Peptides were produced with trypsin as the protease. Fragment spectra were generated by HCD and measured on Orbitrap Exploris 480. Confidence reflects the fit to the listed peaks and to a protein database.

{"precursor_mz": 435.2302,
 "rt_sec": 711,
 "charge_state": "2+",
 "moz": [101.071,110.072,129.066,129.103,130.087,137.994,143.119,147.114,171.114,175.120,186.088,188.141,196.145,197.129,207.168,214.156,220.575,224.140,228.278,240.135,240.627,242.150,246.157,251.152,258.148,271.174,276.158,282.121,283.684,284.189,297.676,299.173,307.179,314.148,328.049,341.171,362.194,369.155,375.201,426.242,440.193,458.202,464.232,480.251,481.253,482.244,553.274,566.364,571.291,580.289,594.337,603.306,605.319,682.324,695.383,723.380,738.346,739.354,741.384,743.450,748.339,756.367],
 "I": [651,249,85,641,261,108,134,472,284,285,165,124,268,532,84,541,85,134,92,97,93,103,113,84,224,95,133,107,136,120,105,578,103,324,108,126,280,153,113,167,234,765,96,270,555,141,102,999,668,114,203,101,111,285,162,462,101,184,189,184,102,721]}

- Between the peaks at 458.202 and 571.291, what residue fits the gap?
  It works out to 113.089, which fits leucine or isoleucine (L/I) (residue mass 113.084).

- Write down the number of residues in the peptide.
  Residue count: 9.

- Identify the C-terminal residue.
  Alanine, written A.

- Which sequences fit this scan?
  LGQIGSHSA - 95%

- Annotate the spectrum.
  458.20 y5 | 756.37 y8 | 571.29 y6 | 101.07 imm(Q) | 299.17 b3 | 314.15 y3 | 682.32 y7-17 | 171.11 b2 | 110.07 imm(H) | 440.19 y5-18 | 258.15 int. IGS | 369.16 int. GSHS | 143.12 a2 | 341.17 y7-18^2+ | 282.12 int. GSH | 553.27 y6-18 | 240.14 int. IGS-18